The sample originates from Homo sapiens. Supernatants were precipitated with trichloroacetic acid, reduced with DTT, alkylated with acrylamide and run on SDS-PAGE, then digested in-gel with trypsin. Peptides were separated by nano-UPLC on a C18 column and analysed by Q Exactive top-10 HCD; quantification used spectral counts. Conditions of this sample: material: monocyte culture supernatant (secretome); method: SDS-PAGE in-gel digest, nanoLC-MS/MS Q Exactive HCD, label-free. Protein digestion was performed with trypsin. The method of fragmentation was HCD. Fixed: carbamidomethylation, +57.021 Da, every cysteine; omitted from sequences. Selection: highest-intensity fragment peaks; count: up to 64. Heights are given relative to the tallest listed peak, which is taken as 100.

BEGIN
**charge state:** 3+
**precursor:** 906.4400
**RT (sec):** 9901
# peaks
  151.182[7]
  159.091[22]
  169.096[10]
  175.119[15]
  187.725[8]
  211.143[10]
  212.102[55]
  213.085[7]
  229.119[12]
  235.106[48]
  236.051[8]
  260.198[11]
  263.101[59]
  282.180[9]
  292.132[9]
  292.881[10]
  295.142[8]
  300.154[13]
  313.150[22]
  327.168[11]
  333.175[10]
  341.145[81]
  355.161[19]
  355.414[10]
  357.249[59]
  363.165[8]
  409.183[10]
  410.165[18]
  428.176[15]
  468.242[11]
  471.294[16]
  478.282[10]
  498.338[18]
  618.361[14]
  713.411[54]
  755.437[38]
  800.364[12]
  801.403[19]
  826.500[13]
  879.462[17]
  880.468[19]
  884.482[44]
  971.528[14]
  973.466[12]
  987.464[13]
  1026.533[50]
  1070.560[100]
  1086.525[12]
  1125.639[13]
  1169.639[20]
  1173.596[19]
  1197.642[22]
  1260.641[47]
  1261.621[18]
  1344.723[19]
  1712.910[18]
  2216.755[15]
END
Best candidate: DFVEAPSQMLENWVWEQEPLLR via the M+1 peak
How sure: leaning, 70%
Lower-ranked matches: DFVEAPSQMLEN[Deamidated]WVWEQEPLLR - doubtful, 10%; DFVEAPSQ[Deamidated]MLENWVWEQEPLLR - doubtful, 5%
Protein: Thimet oligopeptidase (THOP1, P52888); Species: Homo sapiens; Measured neutral mass: 2716.298 Da (M+1 peak)
Fragment assignments, taking the likeliest candidate:
  159.09 imm(W)
  175.12 y1
  235.11 a2
  263.10 b2
  300.15 internal VEA
  313.15 internal PSQ
  355.16 internal QEP
  468.24 internal QEPL
  498.34 y4
  755.44 y6
  884.48 y7
  1070.56 y8
  1169.64 y9